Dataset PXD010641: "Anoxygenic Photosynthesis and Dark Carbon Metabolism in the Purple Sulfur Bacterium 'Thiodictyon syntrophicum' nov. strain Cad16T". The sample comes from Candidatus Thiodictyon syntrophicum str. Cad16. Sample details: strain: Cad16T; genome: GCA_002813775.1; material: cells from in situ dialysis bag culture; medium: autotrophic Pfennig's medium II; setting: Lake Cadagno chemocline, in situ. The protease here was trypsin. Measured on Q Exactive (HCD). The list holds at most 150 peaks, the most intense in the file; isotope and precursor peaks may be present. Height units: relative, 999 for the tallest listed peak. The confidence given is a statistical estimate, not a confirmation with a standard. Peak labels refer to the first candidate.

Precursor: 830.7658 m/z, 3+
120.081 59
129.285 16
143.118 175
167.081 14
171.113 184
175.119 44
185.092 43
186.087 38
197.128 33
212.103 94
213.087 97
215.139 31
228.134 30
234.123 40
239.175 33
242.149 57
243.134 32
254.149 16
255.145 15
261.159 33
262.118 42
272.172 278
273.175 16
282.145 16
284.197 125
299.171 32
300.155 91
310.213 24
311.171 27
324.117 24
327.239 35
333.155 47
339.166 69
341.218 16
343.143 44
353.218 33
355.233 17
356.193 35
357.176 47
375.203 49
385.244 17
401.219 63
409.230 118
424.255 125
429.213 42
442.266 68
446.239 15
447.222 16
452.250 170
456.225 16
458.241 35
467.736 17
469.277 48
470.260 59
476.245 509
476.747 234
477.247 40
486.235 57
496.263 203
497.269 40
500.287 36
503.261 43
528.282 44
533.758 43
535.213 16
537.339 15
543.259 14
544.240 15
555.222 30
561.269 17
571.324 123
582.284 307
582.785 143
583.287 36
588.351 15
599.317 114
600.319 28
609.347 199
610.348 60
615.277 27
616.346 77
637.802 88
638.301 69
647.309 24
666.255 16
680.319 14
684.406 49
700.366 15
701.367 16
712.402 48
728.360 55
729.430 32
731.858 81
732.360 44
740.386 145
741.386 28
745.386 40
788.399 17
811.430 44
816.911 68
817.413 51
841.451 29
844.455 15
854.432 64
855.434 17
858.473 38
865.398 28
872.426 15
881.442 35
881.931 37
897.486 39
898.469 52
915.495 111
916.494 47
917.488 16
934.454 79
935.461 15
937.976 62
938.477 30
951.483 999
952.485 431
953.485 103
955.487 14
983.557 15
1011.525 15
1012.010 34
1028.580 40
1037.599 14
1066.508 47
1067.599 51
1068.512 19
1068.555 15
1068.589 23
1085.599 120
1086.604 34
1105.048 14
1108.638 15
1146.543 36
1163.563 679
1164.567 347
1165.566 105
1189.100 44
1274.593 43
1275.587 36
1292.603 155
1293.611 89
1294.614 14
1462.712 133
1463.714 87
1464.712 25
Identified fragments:
  175.119 y1
  272.172 y2
  409.230 y3
  496.263 y4
  609.347 y5
  740.386 y6
  854.432 y7
  951.483 y8
  476.245 y8++
  1066.508 y9
  533.758 y9++
  1163.563 y10
  582.284 y10++
  1292.603 y11
  1462.712 y13
  731.858 y13++
  788.399 y14++
  816.911 y15++
  937.976 y17++
  1189.100 y22++
  171.113 b2
  284.197 b3
  355.233 b4
  469.277 b5
  616.346 b6
  729.430 b7
  858.473 b8
  915.495 b9
  1028.580 b10
  1085.599 b11
  255.145 y2-NH3
  934.454 y8-NH3
  467.736 y8-NH3++
  1146.543 y10-NH3
  1274.593 y11-H2O
  637.802 y11-H2O++
  872.426 y16-H2O++
  452.250 b5-NH3
  599.317 b6-NH3
  712.402 b7-NH3
  841.451 b8-NH3
  897.486 b9-H2O
  898.469 b9-NH3
  143.118 a2
  327.239 a4
  588.351 a6
  185.092 internal PD-CO
  186.087 internal AN
  212.103 internal PN
  213.087 internal PD
  215.139 internal LE-CO
  228.134 internal GIG
  234.123 internal NF-CO
  242.149 internal GLA
  243.134 internal LE
  261.159 internal FL
  262.118 internal NF
  282.145 internal LEG-H2O
  299.171 internal LAN
  300.155 internal LEG
  333.155 internal ANF
  341.218 internal GIGI
  343.143 internal PNM
  356.193 internal GLAN
  357.176 internal EGIG
  375.203 internal NFL
  446.239 internal LANF
  447.222 internal FLEG
  456.225 internal PNML
  543.259 internal PNMLS
  555.222 internal PDPNM
  680.319 internal PNMLSH
  120.081 Imm-F
  273.175 y2 iso1
  476.747 y8++ iso1
  477.247 y8++ iso2
  497.269 y4 iso1
  582.785 y10++ iso1
  583.287 y10++ iso2
  600.319 b6-NH3 iso1
  610.348 y5 iso1
  638.301 y11-H2O++ iso1
  732.360 y13++ iso1
  741.386 y6 iso1
  817.413 y15++ iso1
  855.434 y7 iso1
  916.494 b9 iso1
  935.461 y8-NH3 iso1
  938.477 y17++ iso1
  952.485 y8 iso1
  953.485 y8 iso2
  1086.604 b11 iso1
  1164.567 y10 iso1
  1165.566 y10 iso2
  1275.587 y11-H2O iso1
  1293.611 y11 iso1
  1294.614 y11 iso2
  1463.714 y13 iso1
  1464.712 y13 iso2
ID: IGLANFLEGIGIEPDPNMLSHPR
Match probability: 99%
Mods: none
Calculated mass: 2489.2737 Da
Mass error: +0.8 ppm
Backbone bonds with an ion: 22 of 22
Order not fixed by the main ion series: none